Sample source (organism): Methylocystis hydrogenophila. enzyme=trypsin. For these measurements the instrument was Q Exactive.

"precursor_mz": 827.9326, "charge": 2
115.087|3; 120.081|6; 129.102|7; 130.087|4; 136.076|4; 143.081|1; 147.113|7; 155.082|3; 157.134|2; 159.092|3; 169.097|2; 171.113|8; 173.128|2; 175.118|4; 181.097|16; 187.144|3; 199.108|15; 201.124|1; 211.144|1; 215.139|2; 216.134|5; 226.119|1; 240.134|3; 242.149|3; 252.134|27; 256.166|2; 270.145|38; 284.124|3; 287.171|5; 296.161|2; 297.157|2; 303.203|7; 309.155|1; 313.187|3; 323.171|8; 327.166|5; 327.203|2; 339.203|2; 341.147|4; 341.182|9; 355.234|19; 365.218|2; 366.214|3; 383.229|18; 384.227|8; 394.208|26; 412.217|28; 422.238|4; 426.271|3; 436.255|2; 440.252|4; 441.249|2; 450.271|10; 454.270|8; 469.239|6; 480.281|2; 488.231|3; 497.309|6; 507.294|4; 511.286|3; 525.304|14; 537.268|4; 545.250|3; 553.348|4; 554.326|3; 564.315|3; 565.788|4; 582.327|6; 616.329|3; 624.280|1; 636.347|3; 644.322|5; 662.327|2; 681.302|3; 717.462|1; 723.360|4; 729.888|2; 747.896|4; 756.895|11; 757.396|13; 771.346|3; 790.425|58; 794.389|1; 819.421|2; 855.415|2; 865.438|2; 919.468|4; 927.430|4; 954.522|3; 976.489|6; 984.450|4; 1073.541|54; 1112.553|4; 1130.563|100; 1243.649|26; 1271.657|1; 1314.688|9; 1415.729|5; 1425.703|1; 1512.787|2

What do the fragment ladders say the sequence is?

Precursor: m/z 827.9326; charge: 2+; neutral mass: 1653.851 Da.

In the y series, reading runs from the C-terminus and begins at water plus a proton (19.018):
y1 147.113: +128.095 = K
y? 303.203: +156.090 = a gap (could be R, or G + V, in either order)
y? 450.271: +147.068 = F
y? 636.347: +186.076 = W
y? 790.425: +154.078 = a gap (could be G + P, in either order)
y? 919.468: +129.043 = E
y? 976.489: +57.021 = G
y? 1073.541: +97.052 = P
y? 1130.563: +57.022 = G
y? 1243.649: +113.086 = L/I
y? 1314.688: +71.039 = A
y? 1415.729: +101.041 = T
y? 1512.787: +97.058 = P
Difference between MH+ and the last y ion: 142.07 = maybe A + A

The b ladder begins at 1.007 (a proton) and is read from the N-terminus:
b2 143.081: +142.074 = maybe A + A
b3 240.134: +97.053 = P
b4 341.182: +101.048 = T
b5 412.217: +71.035 = A
b6 525.304: +113.087 = L/I
b7 582.327: +57.023 = G
b? 865.438: +283.111 = an unread stretch

These steps get as far as [gap 142.074]PTALGPGE[gap 154.078]WF[gap 156.090]K, leaving the gaps open. Leu and Ile weigh the same, so both are written L.

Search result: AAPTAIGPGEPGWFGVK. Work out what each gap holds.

AA weighs 142.074, for the gap of 142.074.
PG weighs 154.074, for the gap of 154.078.
GV weighs 156.090, for the gap of 156.090.
Peptide mass: 1653.851 Da (calculated).

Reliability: high, 99%
Marked peaks:
m/z 1130.563: y(11)
m/z 790.425: y(7)
m/z 1073.541: y(10)
m/z 270.145: int(APT)
m/z 412.217: b(5)
m/z 252.134: int(APT-H2O)
m/z 1243.649: y(12)
m/z 394.208: b(5)-H2O
m/z 383.229: int(PTAI)
m/z 181.097: int(PT-H2O)
m/z 199.108: int(PT)
m/z 525.304: b(6)
m/z 757.396: y(15)²⁺+i
m/z 756.895: y(15)²⁺
m/z 450.271: y(4)
m/z 341.182: b(4)
m/z 1314.688: y(13)
m/z 171.113: int(IG)
m/z 384.227: a(5)
m/z 323.171: b(4)-H2O
m/z 129.102: y(1)-H2O
m/z 303.203: y(3)
m/z 147.113: y(1)
m/z 497.309: a(6)
m/z 976.489: y(9)
m/z 120.081: imm(F)
m/z 582.327: b(7)
m/z 1415.729: y(14)
m/z 644.322: int(PGWFGV)
m/z 747.896: y(15)-H2O²⁺
m/z 507.294: b(6)-H2O
m/z 1112.553: y(11)-H2O
m/z 565.788: y(11)²⁺
m/z 919.468: y(8)
m/z 440.252: int(PTAIG)
m/z 341.147: int(GPGE)
m/z 130.087: y(1)-NH3
m/z 564.315: b(7)-H2O
m/z 313.187: a(4)
m/z 155.082: int(GP)
m/z 488.231: int(PGWF)
m/z 545.250: int(PGWFG)
m/z 636.347: y(5)
m/z 240.134: b(3)
m/z 554.326: a(7)
m/z 159.092: imm(W)
m/z 115.087: a(2)
m/z 284.124: int(PGE)
m/z 242.149: int(AIG)
m/z 865.438: b(10)
m/z 169.097: int(AP)
m/z 339.203: int(AIGP)
m/z 819.421: precursor-NH3²⁺
m/z 1512.787: y(15)
m/z 143.081: b(2)
m/z 624.280: int(PGEPGW)